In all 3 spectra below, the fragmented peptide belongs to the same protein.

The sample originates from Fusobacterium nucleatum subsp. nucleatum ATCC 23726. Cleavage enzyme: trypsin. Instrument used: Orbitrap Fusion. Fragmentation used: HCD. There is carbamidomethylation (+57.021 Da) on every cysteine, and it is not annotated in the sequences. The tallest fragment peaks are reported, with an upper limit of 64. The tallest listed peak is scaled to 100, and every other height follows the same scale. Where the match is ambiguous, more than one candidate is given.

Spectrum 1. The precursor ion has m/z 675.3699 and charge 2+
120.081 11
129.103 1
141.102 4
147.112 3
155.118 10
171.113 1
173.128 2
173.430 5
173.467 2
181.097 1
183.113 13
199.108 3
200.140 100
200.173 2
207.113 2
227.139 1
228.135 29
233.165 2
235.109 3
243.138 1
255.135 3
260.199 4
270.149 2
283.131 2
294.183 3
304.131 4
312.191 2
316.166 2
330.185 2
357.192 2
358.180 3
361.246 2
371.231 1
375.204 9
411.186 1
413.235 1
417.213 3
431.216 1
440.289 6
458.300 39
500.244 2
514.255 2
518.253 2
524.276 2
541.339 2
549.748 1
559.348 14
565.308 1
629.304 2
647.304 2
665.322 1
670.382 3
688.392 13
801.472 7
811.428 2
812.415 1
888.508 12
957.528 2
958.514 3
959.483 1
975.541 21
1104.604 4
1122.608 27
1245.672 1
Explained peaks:
y1+ 147.112
y2+ 260.199
y3+ 361.246
y4+ 458.300
y5+ 559.348
y6+ 688.392
y7+ 801.472
y8+ 888.508
y9+ 975.541
y10+ 1122.608
b2+ 228.135
b3+ 375.204
y1-H2O+ 129.103
y4-H2O+ 440.289
y5-H2O+ 541.339
y6-H2O+ 670.382
y9-H2O+ 957.528
y9-NH3+ 958.514
y10-H2O+ 1104.604
b3-H2O+ 357.192
b3-NH3+ 358.180
a2+ 200.140
int. TP-CO 171.113
int. TP-H2O 181.097
int. TP 199.108
int. FS-CO 207.113
int. FS 235.109
int. PTI-H2O 294.183
int. PTI 312.191
int. SIET 431.216
F immonium 120.081
Interpretation: NIFSSIETPTIK
Probability correct: 0.99
Also possible: none close

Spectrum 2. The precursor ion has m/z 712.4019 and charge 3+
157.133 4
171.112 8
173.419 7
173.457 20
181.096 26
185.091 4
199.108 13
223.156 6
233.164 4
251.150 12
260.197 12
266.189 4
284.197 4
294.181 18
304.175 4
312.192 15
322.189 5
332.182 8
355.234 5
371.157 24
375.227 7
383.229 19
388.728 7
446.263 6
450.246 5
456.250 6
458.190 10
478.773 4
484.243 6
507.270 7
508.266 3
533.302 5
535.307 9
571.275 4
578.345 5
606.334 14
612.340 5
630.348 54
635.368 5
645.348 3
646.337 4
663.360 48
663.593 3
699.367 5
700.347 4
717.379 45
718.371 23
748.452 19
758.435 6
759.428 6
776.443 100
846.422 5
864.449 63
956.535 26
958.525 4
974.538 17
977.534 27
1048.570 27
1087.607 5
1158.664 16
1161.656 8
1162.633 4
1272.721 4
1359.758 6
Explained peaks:
y2+ 260.197
y3+ 375.227
y4+ 446.263
y5+ 533.302
y6+ 630.348
y7+ 717.379
y8+ 864.449
y9+ 977.534
y10+ 1048.570
y11+ 1161.656
y13+ 1359.758
b2+ 251.150
b3+ 322.189
b4+ 450.246
b5+ 507.270
b6+ 606.334
b7+ 663.360
b7++ 332.182
b8+ 776.443
b8++ 388.728
b10+ 974.538
b12+ 1158.664
y6-H2O+ 612.340
y7-H2O+ 699.367
y7-NH3+ 700.347
b3-H2O+ 304.175
b7-H2O+ 645.348
b7-NH3+ 646.337
b8-H2O+ 758.435
b8-NH3+ 759.428
b10-H2O+ 956.535
b10-H2O++ 478.773
b11-H2O++ 535.307
a2+ 223.156
a6+ 578.345
a7+ 635.368
a8+ 748.452
int. GI 171.112
int. PT-H2O 181.096
int. SP 185.091
int. PT 199.108
int. IPT-H2O 294.181
int. IPT 312.192
int. PSAD 371.157
int. PTLA 383.229
int. PSADL 484.243
Interpretation: HLAQGVGIPTLAIFSPSADLK
Probability correct: 0.99
Also possible: none close

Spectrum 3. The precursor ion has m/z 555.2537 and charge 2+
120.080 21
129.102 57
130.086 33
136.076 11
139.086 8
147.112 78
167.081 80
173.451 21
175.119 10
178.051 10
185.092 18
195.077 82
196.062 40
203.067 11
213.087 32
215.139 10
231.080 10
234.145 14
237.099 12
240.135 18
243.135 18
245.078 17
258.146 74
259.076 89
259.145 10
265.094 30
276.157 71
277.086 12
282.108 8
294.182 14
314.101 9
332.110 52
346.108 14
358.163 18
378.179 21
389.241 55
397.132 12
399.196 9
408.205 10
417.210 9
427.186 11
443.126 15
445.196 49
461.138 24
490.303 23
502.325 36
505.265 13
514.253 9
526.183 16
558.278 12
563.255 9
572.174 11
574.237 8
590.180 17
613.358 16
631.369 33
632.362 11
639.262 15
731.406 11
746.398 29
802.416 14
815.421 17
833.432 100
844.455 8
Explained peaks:
y1+ 147.112
y2+ 276.157
y3+ 389.241
y4+ 502.325
y5+ 631.369
y6+ 746.398
y7+ 833.432
b2+ 277.086
y1-H2O+ 129.102
y1-NH3+ 130.086
y2-H2O+ 258.146
y5-H2O+ 613.358
y7-H2O+ 815.421
b2-CH4SO+ 213.087
b2-H2O+ 259.076
b3-H2O+ 346.108
b4-H2O+ 461.138
b5-H2O+ 590.180
int. SD 203.067
int. EL-CO 215.139
int. EL 243.135
int. DE 245.078
int. SDE-H2O 314.101
int. SDE 332.110
int. DEL 358.163
int. SDEL 445.196
Interpretation: EM[Oxidation]SDELIEK
Probability correct: 0.99
Also possible: none close

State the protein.
Heptosyltransferase (HMPREF0397_0069, D5RA34).

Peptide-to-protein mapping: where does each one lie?
NIFSSIETPTIK (246-257), HLAQGVGIPTLAIFSPSADLK (278-298), EMSDELIEK (346-354).

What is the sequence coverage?
Sequence coverage: 42/358 residues, 12%.